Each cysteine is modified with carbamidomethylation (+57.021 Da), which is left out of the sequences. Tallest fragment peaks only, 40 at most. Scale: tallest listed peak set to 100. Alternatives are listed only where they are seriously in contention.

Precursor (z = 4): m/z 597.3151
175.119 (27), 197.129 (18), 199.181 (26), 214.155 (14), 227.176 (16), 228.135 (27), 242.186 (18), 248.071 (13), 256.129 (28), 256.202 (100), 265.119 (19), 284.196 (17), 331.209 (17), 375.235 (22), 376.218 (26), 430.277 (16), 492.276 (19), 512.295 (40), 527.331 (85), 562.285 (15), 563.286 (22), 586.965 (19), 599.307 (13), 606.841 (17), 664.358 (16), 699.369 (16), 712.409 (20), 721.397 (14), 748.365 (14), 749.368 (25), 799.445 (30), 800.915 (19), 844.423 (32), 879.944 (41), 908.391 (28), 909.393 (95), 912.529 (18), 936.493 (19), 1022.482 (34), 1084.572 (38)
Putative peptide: SSVQLLASCIDKGDLSSLHSLR
Conf.: very high
PTMs: only the fixed ones; Calculated monoisotopic mass: 2385.2322 Da; Mass error: -0.4 ppm; Bonds covered: 13 of 21; Neutral mass: 2385.231 Da
Interpreted peaks: y1 175.119, b3-H2O 256.129, y3 375.235, y4 512.295, y15+++ 563.286, y16+++ 586.965, y11++ 606.841, y12++ 664.358, y6 712.409, y7 799.445, y14++ 800.915, y15++ 844.423, y16++ 879.944, y8 912.529, y17++ 936.493, y10 1084.572

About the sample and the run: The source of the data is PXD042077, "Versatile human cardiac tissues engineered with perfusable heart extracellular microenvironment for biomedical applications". Biological source: Sus scrofa domesticus. Experimental condition: material: decellularized heart extracellular matrix hydrogel. Peptides were generated by digestion with trypsin. The spectra come from Q Exactive HF, and fragmentation was by HCD.